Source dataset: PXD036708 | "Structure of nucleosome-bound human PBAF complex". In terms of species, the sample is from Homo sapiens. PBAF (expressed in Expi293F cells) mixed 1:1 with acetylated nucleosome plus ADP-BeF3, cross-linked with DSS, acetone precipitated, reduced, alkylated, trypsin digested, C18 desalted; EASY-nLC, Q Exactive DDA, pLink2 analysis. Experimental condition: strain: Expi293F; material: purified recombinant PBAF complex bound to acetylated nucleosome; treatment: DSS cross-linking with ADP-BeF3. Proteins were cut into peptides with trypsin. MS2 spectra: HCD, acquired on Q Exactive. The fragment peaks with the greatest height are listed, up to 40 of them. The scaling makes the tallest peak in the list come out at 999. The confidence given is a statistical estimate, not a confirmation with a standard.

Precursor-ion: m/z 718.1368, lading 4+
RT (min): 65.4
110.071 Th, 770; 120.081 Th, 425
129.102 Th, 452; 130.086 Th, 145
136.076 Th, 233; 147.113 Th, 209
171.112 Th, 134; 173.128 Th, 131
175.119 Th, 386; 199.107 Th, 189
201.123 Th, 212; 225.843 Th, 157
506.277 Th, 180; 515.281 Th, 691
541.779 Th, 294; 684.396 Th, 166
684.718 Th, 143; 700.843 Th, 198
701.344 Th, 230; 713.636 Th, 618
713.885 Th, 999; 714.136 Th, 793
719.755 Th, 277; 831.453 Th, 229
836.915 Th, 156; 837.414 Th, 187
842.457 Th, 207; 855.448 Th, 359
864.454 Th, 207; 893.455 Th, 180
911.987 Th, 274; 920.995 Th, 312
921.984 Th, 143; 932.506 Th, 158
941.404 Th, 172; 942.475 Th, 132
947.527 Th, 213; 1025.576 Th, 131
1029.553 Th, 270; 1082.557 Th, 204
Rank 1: ISGSVTSAKPGYHDIITIPTGATNIEVK 0.90
PTMs: none
Chemical formula: C127H209N33O42
Bonds covered: 8 of 27
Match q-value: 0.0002
Protein match: A disintegrin and metalloproteinase with thrombospondin motifs 1 (ADAMTS1, Q9UHI8)
Measured neutral mass: 2868.518 Da
Residues whose order the peaks leave open: I1-S2, G3-S4, V5-K9, P10-D14, I15-T17, T20-V27
Fragment ions: 713.885 -> precursor-NH3 4+, 714.136 -> precursor-NH3 4+ iso1, 110.071 -> immonium H, 515.281 -> y10 2+, 713.636 -> precursor-H2O 4+, 129.102 -> y1-H2O, 855.448 -> b17-H2O 2+, 920.995 -> b18 2+, 911.987 -> b18-H2O 2+, 1029.553 -> y10, 136.076 -> immonium Y, 701.344 -> b14 2+ iso1, 831.453 -> b9, 201.123 -> b2, 147.113 -> y1, 842.457 -> y24 3+, 864.454 -> b17 2+, 700.843 -> b14 2+, 199.107 -> int PT, 506.277 -> y10-H2O 2+, 932.506 -> y9, 130.086 -> y1-NH3, 171.112 -> int PT-CO, 173.128 -> a2